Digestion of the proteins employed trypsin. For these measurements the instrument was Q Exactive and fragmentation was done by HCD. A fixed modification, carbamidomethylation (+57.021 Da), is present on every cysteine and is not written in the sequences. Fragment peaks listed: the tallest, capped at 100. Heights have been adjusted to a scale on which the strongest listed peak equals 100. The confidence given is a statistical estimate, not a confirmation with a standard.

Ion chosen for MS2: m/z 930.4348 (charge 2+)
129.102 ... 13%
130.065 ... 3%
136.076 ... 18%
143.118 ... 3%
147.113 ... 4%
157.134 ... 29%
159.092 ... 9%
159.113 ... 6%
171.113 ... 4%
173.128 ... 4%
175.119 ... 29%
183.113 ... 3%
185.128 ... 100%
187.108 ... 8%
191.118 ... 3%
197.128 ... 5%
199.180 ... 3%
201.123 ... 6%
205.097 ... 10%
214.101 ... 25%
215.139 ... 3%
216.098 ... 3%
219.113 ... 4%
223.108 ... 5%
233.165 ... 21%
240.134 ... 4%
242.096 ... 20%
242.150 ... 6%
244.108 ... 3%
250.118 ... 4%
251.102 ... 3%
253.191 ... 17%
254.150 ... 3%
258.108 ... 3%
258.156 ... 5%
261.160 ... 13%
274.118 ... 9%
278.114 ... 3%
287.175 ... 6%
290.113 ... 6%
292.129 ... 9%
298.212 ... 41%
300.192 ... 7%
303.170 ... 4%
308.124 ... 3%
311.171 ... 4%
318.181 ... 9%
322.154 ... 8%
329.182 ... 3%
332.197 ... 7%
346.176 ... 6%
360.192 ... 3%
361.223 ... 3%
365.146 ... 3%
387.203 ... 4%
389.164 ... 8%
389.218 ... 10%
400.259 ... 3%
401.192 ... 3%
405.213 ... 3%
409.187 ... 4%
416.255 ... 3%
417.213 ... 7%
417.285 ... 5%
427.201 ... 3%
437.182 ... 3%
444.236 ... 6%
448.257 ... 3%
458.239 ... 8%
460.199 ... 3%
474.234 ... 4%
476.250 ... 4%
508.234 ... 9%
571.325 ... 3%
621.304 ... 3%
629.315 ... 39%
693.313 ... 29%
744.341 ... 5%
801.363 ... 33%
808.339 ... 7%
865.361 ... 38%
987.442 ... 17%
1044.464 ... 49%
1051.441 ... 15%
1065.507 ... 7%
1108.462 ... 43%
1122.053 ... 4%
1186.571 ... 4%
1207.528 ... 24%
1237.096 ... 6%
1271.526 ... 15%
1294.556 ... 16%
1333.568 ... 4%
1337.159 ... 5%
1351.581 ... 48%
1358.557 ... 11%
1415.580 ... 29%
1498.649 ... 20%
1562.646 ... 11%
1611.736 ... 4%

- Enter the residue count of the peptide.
  Residues: 16.

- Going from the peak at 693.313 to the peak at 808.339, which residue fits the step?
  The match is aspartate (D): gap 115.026, residue mass 115.027.

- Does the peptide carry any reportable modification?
  Yes, the peptide has oxidation on M15.

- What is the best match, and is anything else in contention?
  IALFGSYGWGDGQWM(+15.99)R
Conf.: high

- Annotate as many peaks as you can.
  175.119 = y1, 322.154 = y2, 508.234 = y3, 693.313 = y5, 808.339 = y6, 865.361 = y7, 1051.441 = y8, 1108.462 = y9, 1271.526 = y10, 1358.557 = y11, 1415.580 = y12, 1562.646 = y13, 185.128 = b2, 298.212 = b3, 258.156 = y2-CH4SO, 444.236 = y3-CH4SO, 629.315 = y5-CH4SO, 744.341 = y6-CH4SO, 801.363 = y7-CH4SO, 987.442 = y8-CH4SO, 1044.464 = y9-CH4SO, 1207.528 = y10-CH4SO, 1294.556 = y11-CH4SO, 1351.581 = y12-CH4SO, 1498.649 = y13-CH4SO, 1611.736 = y14-CH4SO, 571.325 = b6-H2O, 157.134 = a2, 274.118 = int(FGS-H2O), 290.113 = int(GSY-H2O), 292.129 = int(FGS), 308.124 = int(GSY), 318.181 = int(LFG), 332.197 = int(ALF), 365.146 = int(GSYG), 389.218 = int(ALFG), 405.213 = int(LFGS), 136.076 = Y immonium, 159.092 = W immonium

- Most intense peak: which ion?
  Ion b2 is the peak at m/z 185.128: the first 2 residues (IA), charge 1+.

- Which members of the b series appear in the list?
  b2 and b3.